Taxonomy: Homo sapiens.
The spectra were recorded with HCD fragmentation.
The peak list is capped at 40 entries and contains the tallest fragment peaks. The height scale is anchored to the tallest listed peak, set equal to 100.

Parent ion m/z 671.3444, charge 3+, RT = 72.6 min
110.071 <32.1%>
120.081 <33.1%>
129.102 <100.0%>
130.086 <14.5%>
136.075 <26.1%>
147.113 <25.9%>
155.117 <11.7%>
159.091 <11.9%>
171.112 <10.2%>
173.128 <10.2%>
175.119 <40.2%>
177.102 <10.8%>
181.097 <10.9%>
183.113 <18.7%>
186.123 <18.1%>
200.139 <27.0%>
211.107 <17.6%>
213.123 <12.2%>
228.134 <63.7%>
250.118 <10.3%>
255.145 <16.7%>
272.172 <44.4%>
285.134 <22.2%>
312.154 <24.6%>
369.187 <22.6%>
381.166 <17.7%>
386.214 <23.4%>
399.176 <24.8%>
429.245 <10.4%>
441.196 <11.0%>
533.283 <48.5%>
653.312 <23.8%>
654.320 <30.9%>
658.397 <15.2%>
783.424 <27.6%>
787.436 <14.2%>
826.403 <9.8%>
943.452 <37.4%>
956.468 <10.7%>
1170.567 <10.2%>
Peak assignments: 110.07 imm. H | 120.08 imm. F | 171.11 internal LG | 175.12 y1 | 186.12 internal GK | 200.14 a2 | 211.11 b2-NH3 | 228.13 b2 | 255.15 y2-NH3 | 272.17 y2 | 285.13 internal HF | 369.19 y3-NH3 | 386.21 y3 | 399.18 internal HFN | 533.28 y4 | 653.31 y5-NH3 | 783.42 y6 | 943.45 y7 | 956.47 b9 | 1170.57 y9
Peptide candidates:
  LNLGKDSNNLC(cam)LHFNPR (prob. 0.99)
Formula: C86H138N28O26S
Calculated mass: 2011.0058 Da
Precursor error: +2.8 ppm
Cleavages seen: 9 of 16
From protein: Galectin-1 (LGALS1, P09382)
Species: Homo sapiens
Observed mass: 2011.011 Da